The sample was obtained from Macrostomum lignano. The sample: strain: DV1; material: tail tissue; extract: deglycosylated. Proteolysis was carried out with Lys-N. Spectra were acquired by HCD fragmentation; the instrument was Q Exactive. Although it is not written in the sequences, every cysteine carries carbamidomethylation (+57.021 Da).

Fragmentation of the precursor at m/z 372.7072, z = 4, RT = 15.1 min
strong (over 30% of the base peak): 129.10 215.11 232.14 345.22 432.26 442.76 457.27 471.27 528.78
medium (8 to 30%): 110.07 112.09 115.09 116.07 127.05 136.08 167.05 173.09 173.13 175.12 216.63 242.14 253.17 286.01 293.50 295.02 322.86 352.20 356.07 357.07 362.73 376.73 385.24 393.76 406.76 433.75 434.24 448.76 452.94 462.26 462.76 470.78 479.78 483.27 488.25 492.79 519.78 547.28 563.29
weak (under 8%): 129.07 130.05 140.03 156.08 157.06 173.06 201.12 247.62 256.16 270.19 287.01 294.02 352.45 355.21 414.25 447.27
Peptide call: KRSRLAGDGDSLRG (confidence 0.90)
Monoisotopic mass: 1486.7964 Da; Precursor error: +2.2 ppm; Matched intensity: 62%; Observed mass: 1486.800 Da
Peak identities:
mz,ion
112.09,imm. R-NH3
129.07,internal-AG
173.06,internal-GD
173.13,internal-SL-CO
201.12,internal-SL
215.11,y2-NH3
216.63,y4²⁺
232.14,y2
256.16,b4-NH3²⁺
270.19,internal-RL
345.22,y3
355.21,b3-NH3
376.73,b7-NH3²⁺
385.24,b7²⁺
414.25,y4-H2O
432.26,y4
433.75,b8-H2O²⁺
434.24,b8-NH3²⁺
442.76,b8²⁺
462.26,b9-H2O²⁺
462.76,b9-NH3²⁺
471.27,b9²⁺
519.78,b10-H2O²⁺
528.78,b10²⁺
547.28,y5
563.29,b11-H2O²⁺